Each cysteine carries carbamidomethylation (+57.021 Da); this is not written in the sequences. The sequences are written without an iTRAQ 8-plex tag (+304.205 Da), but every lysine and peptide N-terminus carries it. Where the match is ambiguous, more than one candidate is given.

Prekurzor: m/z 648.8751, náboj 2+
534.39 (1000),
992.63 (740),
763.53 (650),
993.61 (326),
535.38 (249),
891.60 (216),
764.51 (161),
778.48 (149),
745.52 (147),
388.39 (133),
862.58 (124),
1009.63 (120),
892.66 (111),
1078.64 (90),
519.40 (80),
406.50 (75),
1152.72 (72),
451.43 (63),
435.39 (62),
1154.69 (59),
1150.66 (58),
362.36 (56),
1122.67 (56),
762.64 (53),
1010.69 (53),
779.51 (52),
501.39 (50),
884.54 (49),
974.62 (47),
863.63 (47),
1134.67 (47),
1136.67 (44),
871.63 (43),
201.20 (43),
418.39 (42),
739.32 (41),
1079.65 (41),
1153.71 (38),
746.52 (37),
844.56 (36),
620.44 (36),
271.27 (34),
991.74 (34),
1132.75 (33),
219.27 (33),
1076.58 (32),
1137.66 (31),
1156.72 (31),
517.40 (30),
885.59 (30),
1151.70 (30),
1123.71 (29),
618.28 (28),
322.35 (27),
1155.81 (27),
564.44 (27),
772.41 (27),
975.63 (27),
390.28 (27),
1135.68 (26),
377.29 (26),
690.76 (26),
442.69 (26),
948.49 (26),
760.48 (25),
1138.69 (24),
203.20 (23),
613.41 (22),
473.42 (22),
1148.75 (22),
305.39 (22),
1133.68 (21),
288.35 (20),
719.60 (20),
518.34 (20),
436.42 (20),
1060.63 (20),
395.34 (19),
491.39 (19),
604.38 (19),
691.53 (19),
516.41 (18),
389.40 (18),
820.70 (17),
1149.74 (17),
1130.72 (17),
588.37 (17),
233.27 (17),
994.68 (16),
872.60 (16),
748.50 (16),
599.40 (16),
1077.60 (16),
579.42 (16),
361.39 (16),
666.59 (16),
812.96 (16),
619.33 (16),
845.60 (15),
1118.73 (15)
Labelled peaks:
| m/z | ion |
|---|---|
| 271.27 | y2-NH3 |
| 288.35 | y2 |
| 418.39 | y3-NH3 |
| 435.39 | y3 |
| 436.42 | y3 13C |
| 501.39 | b2-H2O |
| 517.40 | y4-NH3 |
| 519.40 | b2 |
| 534.39 | y4 |
| 535.38 | y4 13C |
| 620.44 | a3 |
| 745.52 | b4-H2O |
| 746.52 | b4-H2O 13C |
| 760.48 | y6-H2O |
| 763.53 | b4 |
| 764.51 | b4 13C |
| 778.48 | y6 |
| 779.51 | y6 13C |
| 844.56 | b5-H2O |
| 845.60 | b5-H2O 13C |
| 862.58 | b5 |
| 863.63 | b5 13C |
| 891.60 | y7 |
| 892.66 | y7 13C |
| 1009.63 | b6 |
| 1010.69 | b6 13C |
| 1122.67 | b7 |
| 1123.71 | b7 13C |
Candidate: TLEDVFLR
Est. probability: 99%
Next best: nothing close
PTMs: only the fixed ones
Calculated monoisotopic mass: 1295.7392 Da
Error: -2.7 ppm
Explained intensity: 53%
Bonds covered: 6 of 7
Neutral mass: 1295.736 Da

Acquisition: The material is from Rattus rattus. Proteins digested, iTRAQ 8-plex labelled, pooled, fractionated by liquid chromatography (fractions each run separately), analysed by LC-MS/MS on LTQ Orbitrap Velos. Recorded for this sample: material: INS-1E insulinoma cells; strain: INS-1E. Enzymatic digestion was performed using trypsin. The instrument was LTQ Orbitrap Velos, and the fragmentation method was CID. Fragment tolerance: 0.5 m/z.